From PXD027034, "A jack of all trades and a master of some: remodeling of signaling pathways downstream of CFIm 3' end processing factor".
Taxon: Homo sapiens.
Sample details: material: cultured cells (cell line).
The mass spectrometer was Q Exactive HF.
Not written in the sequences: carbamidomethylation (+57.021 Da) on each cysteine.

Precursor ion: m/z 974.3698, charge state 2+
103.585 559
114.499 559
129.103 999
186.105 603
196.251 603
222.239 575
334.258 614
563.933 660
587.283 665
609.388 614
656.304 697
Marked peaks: none made
Best match: no confident match